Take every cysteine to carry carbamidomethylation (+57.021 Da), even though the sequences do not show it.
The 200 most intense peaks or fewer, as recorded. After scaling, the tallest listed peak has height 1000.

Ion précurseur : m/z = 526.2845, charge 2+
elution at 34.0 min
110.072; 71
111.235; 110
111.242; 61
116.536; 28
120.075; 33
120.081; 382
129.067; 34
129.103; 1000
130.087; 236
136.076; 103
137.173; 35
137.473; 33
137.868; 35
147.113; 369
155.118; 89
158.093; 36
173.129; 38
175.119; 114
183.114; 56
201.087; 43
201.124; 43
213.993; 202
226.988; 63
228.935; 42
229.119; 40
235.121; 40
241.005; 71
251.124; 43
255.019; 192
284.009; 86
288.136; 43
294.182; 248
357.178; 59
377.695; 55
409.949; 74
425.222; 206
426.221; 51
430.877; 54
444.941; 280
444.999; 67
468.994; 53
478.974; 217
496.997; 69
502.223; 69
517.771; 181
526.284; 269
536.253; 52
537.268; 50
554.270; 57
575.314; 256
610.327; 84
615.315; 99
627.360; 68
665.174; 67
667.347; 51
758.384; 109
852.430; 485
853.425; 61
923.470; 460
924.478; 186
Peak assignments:
ion	m/z
y1 +K	147.113
y2 +F	294.182
y3 +M	425.222
y4 +E	554.270
y5 +L	667.347
y7 +AN	852.430
y8 +A	923.470
b7	758.384
y1-H2O	129.103
y1-NH3	130.087
y4-H2O	536.253
b2-NH3	183.114
b6-NH3	610.327
p-NH3++	517.771
p++	526.284
internal NLE	357.178
Imm-F	120.081
y8 13C	924.478
Best match: KAANLEMFK (confidence 0.99)
PTMs: none | Elemental formula: C47H78N12O13S | Protein: Transcriptional repressor p66-beta (GATAD2B, Q8WXI9) | Organism: Homo sapiens | Precursor neutral mass: 1050.554 Da | Residues the ladder does not order: A3-N4

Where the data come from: The sample under study is from Homo sapiens. MS/MS fragmentation: HCD.